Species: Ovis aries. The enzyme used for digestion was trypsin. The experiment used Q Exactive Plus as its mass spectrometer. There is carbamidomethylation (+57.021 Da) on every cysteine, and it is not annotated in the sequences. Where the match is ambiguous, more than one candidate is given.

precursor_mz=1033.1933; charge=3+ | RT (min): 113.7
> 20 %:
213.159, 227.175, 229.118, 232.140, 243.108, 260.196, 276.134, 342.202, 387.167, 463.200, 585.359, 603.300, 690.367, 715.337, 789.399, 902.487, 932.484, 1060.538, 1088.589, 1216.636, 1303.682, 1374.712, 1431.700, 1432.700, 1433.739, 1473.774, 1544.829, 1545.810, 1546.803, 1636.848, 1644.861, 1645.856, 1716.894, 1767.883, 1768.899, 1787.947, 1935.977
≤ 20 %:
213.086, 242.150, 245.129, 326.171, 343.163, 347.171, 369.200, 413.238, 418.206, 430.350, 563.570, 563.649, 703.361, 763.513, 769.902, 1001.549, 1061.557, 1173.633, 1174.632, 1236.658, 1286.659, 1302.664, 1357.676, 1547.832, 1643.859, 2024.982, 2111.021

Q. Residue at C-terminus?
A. Arginine, R.

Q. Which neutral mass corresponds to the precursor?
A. Result 3096.558 Da; calc: (m/z − 1.00728) × 3.

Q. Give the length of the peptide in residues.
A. It has 29 residues.

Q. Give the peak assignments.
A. [(213.159, "b2"), (229.118, "internal VE"), (232.140, "y2"), (342.202, "b3"), (343.163, "internal SSPA"), (369.200, "y3"), (387.167, "internal SPAM"), (463.200, "internal PAMY"), (603.300, "y5"), (789.399, "y7"), (902.487, "y8"), (1001.549, "y9"), (1088.589, "y10"), (1216.636, "y11"), (1286.659, "y12-NH3"), (1303.682, "y12"), (1357.676, "y13-NH3"), (1374.712, "y13"), (1433.739, "b27++"), (1473.774, "y14"), (1636.848, "y15"), (1767.883, "y16"), (1768.899, "y16 isotope"), (1935.977, "y18")]

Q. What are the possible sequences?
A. LVEVAFESLSSPAMYVASQSVLSVYAHGR
Confidence: secure, 99%

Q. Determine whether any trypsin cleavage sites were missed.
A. No missed cleavages.

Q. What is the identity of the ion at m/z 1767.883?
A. The ion y16 accounts for m/z 1767.883: the last 16 residues (MYVASQSVLSVYAHGR), charge 1+.

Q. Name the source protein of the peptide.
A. Actin like 9 (ACTL9, A0AC11BQ23), residues 162 to 190 (not unique: other genes encoding it, 1).

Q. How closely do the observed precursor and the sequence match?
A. Using the theoretical m/z of 1033.1936, one obtains an error of -0.3 ppm.